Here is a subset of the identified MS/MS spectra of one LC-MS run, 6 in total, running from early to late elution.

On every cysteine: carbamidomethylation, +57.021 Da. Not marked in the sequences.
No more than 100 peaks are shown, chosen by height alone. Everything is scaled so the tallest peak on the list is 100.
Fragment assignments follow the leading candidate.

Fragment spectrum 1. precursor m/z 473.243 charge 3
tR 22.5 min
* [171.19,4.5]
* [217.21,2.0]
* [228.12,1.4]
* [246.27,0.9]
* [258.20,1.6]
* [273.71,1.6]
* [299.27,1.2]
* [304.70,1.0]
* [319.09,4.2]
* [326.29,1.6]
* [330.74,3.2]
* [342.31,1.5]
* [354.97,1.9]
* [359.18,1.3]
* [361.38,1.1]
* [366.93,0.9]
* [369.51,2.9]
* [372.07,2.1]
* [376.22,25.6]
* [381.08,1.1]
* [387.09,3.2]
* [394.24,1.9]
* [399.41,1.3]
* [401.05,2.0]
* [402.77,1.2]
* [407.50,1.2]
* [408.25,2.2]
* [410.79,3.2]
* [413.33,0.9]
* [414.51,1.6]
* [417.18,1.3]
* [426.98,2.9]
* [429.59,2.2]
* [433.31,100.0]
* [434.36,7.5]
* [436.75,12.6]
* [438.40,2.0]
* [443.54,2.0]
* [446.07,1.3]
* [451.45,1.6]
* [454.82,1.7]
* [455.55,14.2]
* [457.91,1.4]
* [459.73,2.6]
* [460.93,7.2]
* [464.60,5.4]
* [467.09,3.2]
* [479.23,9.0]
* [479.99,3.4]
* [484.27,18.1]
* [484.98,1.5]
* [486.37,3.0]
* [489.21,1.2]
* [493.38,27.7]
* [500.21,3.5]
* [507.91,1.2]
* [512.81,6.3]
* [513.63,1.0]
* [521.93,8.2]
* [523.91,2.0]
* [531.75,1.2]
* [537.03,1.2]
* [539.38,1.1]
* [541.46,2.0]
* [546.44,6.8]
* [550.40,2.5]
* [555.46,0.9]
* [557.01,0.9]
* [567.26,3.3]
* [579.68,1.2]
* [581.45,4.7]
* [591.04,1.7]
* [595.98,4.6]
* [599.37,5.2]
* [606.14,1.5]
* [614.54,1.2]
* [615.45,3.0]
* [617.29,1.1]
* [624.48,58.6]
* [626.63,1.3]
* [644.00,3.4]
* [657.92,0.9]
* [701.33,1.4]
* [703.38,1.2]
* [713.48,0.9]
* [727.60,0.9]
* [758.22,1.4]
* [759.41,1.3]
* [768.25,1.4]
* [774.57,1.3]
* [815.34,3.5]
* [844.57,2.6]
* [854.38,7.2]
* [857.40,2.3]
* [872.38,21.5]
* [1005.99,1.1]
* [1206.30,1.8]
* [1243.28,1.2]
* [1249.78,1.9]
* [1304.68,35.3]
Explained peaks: 171.19 = b2, 319.09 = y3, 330.74 = y8^2, 372.07 = b5, 376.22 = y4, 408.25 = b11^2, 433.31 = y5, 434.36 = y5 iso1, 436.75 = b12^2, 459.73 = y12^2, 484.27 = b13-18^2, 493.38 = b13^2, 500.21 = b6, 512.81 = b14-18^2, 521.93 = b14^2, 523.91 = y13^2, 546.44 = y6, 550.40 = b15^2, 567.26 = y14^2, 595.98 = y15^2, 615.45 = y16-18^2, 624.48 = y16^2, 644.00 = y17-18^2, 815.34 = b11, 854.38 = b12-18, 872.38 = b12, 1304.68 = y17
Best match: LGGGSKSGGGGGLGGGSR (confidence 99%)
Modified residues: none
Monoisotopic mass: 1416.7070 Da
Backbone bonds with an ion: 12 of 17
From protein: Uncharacterized protein (NPIL_72661, A0A8X6MMH5)
Measured neutral mass: 1416.707 Da

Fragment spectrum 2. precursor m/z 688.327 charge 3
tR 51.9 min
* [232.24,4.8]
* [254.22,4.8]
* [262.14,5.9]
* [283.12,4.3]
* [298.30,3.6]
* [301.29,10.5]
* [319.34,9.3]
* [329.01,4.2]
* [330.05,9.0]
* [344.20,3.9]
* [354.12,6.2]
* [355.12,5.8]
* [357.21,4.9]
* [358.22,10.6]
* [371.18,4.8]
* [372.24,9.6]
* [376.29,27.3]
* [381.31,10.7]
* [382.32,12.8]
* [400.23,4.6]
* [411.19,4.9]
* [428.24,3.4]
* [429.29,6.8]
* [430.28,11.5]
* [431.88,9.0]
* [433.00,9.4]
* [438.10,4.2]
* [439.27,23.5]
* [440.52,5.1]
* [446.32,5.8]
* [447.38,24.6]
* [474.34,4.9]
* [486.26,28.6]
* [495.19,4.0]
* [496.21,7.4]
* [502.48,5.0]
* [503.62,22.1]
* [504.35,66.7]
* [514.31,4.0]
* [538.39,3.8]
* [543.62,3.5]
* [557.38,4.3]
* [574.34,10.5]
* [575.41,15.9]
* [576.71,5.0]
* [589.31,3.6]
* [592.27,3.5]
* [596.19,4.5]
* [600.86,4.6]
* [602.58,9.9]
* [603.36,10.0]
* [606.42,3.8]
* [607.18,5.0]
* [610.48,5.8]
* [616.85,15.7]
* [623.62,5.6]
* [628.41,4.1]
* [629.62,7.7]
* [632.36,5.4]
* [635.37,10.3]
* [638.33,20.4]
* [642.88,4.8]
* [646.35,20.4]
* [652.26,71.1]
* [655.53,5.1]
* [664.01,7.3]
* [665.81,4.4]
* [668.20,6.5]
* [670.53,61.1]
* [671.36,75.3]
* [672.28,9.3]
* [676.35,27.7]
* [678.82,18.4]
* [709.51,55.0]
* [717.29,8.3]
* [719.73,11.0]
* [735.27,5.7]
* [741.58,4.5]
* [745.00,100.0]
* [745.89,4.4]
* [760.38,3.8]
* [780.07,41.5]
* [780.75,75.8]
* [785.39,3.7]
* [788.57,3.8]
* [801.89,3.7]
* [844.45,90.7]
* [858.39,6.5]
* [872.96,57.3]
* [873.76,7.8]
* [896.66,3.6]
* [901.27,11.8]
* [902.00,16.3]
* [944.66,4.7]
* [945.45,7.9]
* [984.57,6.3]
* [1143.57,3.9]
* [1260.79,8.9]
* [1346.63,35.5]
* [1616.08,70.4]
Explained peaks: 262.14 = y2, 301.29 = y3-18, 319.34 = y3, 358.22 = y4-18, 376.29 = y4, 429.29 = y5-18, 430.28 = y5-17 or y11^2, 447.38 = y5, 486.26 = y6-18, 504.35 = y6, 557.38 = y7-18, 575.41 = y7, 589.31 = b8-18, 600.86 = y16^2, 607.18 = b8, 628.41 = y8-18, 638.33 = b18^2, 646.35 = y8 or b9-18, 709.51 = b20^2, 717.29 = b10-18 or y9, 735.27 = b10, 745.00 = b21^2, 780.75 = b22^2, 788.57 = y10, 844.45 = b24^2, 872.96 = b25^2, 984.57 = y13-17, 1143.57 = y15, 1346.63 = b19
Best match: GAGSGGGYGAGAGAAAAAAAAAGAGGSR (confidence 99%)
Modified residues: none
Monoisotopic mass: 2061.9576 Da
Backbone bonds with an ion: 13 of 27
From protein: Minor ampullate spidroin 1B variant 2 (MiSp1B2, A0A8X6UT61)
Measured neutral mass: 2061.959 Da

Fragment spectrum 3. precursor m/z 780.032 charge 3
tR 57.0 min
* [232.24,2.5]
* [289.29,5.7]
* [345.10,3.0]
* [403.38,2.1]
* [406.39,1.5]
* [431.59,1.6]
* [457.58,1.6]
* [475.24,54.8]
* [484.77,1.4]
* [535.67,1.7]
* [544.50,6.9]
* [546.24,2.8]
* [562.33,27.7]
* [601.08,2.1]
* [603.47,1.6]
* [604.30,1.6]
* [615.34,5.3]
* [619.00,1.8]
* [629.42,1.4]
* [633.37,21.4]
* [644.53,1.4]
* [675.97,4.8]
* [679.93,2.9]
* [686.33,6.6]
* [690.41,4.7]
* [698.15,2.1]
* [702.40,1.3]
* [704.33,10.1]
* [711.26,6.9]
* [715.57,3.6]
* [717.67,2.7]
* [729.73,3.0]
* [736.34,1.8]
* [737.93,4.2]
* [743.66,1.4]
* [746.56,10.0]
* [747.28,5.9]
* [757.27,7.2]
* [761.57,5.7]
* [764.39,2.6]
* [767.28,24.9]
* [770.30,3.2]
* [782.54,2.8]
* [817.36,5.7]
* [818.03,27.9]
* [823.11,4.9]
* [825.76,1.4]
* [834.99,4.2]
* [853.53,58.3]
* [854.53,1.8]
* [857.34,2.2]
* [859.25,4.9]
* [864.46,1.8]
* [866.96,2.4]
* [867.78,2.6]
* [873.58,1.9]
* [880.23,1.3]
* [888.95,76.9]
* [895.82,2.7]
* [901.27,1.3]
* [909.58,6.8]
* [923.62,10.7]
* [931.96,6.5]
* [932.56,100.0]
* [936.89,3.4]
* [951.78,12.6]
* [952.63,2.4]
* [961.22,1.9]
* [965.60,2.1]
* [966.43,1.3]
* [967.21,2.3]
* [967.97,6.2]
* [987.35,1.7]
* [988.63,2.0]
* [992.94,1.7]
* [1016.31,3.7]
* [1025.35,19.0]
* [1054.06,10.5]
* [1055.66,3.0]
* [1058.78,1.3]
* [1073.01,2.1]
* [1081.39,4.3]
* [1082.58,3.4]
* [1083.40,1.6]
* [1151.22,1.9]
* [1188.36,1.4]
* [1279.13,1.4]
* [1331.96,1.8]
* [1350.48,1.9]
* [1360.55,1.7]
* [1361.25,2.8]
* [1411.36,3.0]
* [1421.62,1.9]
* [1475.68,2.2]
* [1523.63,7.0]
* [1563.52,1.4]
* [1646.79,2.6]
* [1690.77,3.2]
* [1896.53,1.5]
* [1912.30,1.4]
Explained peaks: 232.24 = y2, 289.29 = y3, 475.24 = y5, 562.33 = y6, 615.34 = y7-18, 633.37 = y7, 675.97 = b17^2, 686.33 = y8-18, 704.33 = y8, 715.57 = y19^2, 737.93 = b19-18^2, 746.56 = b9, 782.54 = b20^2, 818.03 = b21^2, 853.53 = b22^2, 888.95 = b23^2, 909.58 = b10, 923.62 = b24-18^2, 932.56 = b24^2, 951.78 = b25-18^2, 965.60 = y25-18^2, 1025.35 = b26^2, 1054.06 = b27^2
Best match: GIGYGPGSGYGGGAGAAAAAAAASGEGGR (confidence 99%)
Modified residues: none
Monoisotopic mass: 2337.0734 Da
Backbone bonds with an ion: 10 of 28
From protein: Major ampullate spidroin 3B variant 1 (MaSp3B1, A0A8X6QY90)
Measured neutral mass: 2337.074 Da

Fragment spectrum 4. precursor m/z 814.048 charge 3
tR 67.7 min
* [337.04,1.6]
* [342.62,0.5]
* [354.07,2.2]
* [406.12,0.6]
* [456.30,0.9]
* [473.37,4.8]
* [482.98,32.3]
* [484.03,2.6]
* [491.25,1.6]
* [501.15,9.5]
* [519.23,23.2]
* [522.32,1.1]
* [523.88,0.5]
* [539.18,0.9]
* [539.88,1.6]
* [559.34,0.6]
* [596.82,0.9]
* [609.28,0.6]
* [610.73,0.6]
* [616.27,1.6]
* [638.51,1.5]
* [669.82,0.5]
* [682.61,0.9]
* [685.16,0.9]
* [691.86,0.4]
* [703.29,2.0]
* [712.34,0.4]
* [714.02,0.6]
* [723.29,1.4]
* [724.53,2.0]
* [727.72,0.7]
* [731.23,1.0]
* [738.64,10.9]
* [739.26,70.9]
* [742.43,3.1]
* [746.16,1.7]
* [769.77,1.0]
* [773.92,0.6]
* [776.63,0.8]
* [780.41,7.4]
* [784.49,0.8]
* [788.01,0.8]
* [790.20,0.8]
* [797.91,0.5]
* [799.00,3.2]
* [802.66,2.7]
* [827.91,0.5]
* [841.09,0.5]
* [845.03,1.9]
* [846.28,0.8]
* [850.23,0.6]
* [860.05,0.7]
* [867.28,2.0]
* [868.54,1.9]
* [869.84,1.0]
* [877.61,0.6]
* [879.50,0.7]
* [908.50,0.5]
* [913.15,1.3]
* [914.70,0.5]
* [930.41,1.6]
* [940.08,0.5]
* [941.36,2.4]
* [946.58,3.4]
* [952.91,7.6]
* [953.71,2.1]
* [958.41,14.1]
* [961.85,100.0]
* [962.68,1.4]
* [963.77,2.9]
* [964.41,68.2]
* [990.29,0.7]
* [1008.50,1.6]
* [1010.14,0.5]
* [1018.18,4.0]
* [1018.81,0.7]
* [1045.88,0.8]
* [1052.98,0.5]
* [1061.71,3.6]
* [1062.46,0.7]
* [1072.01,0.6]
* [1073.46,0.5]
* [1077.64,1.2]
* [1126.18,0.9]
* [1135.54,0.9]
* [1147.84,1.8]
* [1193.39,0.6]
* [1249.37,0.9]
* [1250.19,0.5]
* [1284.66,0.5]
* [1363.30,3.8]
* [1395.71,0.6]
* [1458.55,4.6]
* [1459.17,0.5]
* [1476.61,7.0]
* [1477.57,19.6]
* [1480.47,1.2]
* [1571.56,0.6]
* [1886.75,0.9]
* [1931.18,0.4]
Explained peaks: 482.98 = y12^2, 501.15 = b6-18, 519.23 = b6, 739.26 = b18^2, 742.43 = b9-18, 780.41 = y10, 867.28 = y11, 961.85 = y24^2, 964.41 = y12, 1018.18 = y25^2, 1061.71 = y26^2, 1458.55 = b18-18, 1476.61 = b18
Best match: GGGFSIPSGGGGGGGFNIPSGGGSGGGGFK (confidence 90%)
Modified residues: none
Monoisotopic mass: 2439.1203 Da
Backbone bonds with an ion: 6 of 29
From protein: Uncharacterized protein (NPIL_72661, A0A8X6MMH5)
Measured neutral mass: 2439.122 Da

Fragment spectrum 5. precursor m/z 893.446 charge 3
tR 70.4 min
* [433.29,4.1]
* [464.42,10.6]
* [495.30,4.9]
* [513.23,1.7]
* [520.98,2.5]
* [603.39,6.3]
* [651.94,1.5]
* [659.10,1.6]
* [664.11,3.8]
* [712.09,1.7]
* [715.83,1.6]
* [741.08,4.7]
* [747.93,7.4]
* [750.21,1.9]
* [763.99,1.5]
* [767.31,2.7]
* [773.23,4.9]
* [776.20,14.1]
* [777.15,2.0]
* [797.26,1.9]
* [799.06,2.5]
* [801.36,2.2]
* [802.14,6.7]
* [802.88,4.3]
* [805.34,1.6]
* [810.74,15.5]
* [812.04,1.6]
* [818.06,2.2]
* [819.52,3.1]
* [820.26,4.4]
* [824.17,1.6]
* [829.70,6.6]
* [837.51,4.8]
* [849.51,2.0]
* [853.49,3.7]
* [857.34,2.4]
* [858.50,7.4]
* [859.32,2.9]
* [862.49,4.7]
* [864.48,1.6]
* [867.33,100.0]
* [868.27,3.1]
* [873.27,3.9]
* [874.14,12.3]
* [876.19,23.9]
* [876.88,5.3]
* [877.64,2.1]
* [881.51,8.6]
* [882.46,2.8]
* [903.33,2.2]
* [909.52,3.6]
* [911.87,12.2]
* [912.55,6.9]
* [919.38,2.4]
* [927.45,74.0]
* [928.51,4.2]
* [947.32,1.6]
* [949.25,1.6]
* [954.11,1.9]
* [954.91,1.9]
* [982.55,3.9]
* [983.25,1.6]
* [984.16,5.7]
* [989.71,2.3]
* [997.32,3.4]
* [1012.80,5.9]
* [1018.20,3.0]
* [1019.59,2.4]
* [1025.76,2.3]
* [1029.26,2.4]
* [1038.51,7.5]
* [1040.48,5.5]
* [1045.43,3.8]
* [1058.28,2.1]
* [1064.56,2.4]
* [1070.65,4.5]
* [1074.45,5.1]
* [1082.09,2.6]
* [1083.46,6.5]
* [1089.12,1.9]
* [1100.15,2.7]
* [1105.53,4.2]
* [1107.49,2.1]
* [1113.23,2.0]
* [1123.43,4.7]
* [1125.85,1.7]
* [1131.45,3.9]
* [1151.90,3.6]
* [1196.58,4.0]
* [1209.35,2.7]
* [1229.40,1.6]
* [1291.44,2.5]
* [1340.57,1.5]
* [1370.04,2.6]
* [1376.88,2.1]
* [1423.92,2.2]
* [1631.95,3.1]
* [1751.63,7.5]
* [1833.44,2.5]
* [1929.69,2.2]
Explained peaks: 433.29 = y5, 464.42 = y11^2, 513.23 = b8, 603.39 = y7, 747.93 = b21^2, 773.23 = y9, 776.20 = b22^2, 799.06 = y19^2, 810.74 = b23-18^2, 867.33 = b24-18^2, 876.19 = b24^2, 909.52 = y11-18, 927.45 = y11, 928.51 = y11 iso1, 1038.51 = b28^2, 1040.48 = y12, 1083.46 = y27^2, 1196.58 = b17
Best match: GGGGGGGIGGNGGGGINLGGAGSLPGGLGLGDGGK (confidence 90%)
Modified residues: none
Monoisotopic mass: 2677.3168 Da
Backbone bonds with an ion: 10 of 34
From protein: Uncharacterized protein (NPIL_72651, A0A8X6JY26)
Measured neutral mass: 2677.316 Da

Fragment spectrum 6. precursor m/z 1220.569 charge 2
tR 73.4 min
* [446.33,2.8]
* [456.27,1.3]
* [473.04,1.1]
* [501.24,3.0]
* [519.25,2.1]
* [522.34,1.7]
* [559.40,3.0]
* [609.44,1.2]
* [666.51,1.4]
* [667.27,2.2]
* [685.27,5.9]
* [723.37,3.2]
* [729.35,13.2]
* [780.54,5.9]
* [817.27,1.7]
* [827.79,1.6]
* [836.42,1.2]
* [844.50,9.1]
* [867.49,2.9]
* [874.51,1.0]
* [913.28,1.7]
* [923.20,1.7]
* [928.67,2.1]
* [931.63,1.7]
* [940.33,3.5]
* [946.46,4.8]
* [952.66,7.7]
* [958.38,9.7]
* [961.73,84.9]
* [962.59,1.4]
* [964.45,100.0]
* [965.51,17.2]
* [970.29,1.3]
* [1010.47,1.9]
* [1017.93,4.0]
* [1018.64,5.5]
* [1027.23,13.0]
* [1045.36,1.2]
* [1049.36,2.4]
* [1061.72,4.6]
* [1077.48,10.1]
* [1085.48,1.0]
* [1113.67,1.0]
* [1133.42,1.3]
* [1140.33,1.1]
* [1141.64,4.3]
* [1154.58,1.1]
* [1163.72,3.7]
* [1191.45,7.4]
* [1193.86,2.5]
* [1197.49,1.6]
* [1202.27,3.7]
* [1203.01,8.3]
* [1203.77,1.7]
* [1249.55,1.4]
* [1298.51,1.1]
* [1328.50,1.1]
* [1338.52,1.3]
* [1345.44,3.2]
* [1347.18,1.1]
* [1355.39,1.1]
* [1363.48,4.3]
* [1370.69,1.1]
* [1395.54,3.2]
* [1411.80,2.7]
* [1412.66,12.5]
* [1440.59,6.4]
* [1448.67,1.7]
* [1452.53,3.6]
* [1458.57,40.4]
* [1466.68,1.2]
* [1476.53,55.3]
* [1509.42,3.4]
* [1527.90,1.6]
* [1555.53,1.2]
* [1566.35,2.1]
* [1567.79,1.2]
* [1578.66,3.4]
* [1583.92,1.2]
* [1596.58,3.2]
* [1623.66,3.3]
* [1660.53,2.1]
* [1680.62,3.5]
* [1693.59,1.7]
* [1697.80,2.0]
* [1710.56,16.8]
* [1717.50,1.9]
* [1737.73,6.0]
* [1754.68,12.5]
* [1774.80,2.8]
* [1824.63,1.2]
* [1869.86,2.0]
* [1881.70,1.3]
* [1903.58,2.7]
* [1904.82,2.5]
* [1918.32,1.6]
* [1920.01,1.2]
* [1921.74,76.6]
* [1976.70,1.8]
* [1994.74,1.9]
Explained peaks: 501.24 = b6-18, 519.25 = b6, 685.27 = b8-18, 723.37 = y9, 780.54 = y10, 867.49 = y11, 946.46 = y12-18, 961.73 = y24^2, 964.45 = y12, 965.51 = y12 iso1, 1017.93 = y25^2, 1027.23 = b14-18, 1061.72 = y26^2, 1077.48 = y13, 1163.72 = y28^2, 1191.45 = y14, 1345.44 = b17-18, 1363.48 = b17, 1395.54 = y16, 1452.53 = y17, 1458.57 = b18-18, 1476.53 = b18, 1623.66 = y20, 1660.53 = b20, 1680.62 = y21, 1737.73 = y22, 1774.80 = b22, 1921.74 = y24
Best match: GGGFSIPSGGGGGGGFNIPSGGGSGGGGFK (confidence 99%)
Modified residues: none
Monoisotopic mass: 2439.1203 Da
Backbone bonds with an ion: 16 of 29
From protein: Uncharacterized protein (NPIL_72661, A0A8X6MMH5)
Measured neutral mass: 2439.123 Da

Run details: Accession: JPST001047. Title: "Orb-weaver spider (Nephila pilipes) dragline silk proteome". This sample is of Nephila pilipes origin. Recorded for this sample: material: dragline silk. Digestion of the proteins employed trypsin. Measured on LTQ Orbitrap. Fragment tolerance: 0.5 m/z.